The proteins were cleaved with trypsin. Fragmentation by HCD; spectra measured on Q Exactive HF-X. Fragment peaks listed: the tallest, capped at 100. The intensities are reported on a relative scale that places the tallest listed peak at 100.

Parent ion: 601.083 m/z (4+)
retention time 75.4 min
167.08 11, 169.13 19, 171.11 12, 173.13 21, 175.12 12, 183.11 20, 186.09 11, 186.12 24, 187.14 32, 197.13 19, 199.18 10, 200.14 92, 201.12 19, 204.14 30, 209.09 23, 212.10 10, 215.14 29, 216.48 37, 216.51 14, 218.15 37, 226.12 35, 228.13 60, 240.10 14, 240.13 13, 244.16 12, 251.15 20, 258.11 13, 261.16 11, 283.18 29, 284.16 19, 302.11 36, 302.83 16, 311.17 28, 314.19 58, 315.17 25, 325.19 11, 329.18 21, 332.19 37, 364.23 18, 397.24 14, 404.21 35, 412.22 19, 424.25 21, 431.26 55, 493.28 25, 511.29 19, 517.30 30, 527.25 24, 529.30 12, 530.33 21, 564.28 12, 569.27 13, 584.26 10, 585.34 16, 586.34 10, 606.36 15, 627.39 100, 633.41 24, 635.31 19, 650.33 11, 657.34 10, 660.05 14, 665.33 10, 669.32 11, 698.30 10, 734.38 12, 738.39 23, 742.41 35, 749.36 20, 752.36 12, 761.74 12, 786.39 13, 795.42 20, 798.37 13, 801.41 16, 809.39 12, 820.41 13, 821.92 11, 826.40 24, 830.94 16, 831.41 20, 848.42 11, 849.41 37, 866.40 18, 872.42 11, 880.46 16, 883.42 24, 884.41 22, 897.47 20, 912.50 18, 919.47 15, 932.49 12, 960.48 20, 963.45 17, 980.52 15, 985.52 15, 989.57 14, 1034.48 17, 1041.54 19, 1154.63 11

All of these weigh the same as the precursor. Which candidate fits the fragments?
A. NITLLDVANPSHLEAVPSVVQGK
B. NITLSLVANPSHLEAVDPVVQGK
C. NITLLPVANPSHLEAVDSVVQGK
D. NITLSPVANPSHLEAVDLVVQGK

Candidate B: NITLSLVANPSHLEAVDPVVQGK.

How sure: confident
Fragment matches: 186.12 is y2-H2O | 200.14 is a2 | 204.14 is y2 | 228.13 is b2 | 311.17 is b3-H2O | 314.19 is y6 2+ | 315.17 is y3-NH3 | 329.18 is b3 | 332.19 is y3 | 424.25 is b4-H2O | 431.26 is y4 | 511.29 is b5-H2O | 529.30 is b5 | 530.33 is y5 | 564.28 is PSHLE internal | 627.39 is y6 | 635.31 is PSHLEA internal | 738.39 is y14 2+ | 742.41 is y7 | 795.42 is y15 2+ | 821.92 is y16-H2O 2+ | 830.94 is y16 2+ | 880.46 is y17 2+ | 912.50 is y9 | 980.52 is y19 2+ | 1041.54 is y10 | 1154.63 is y11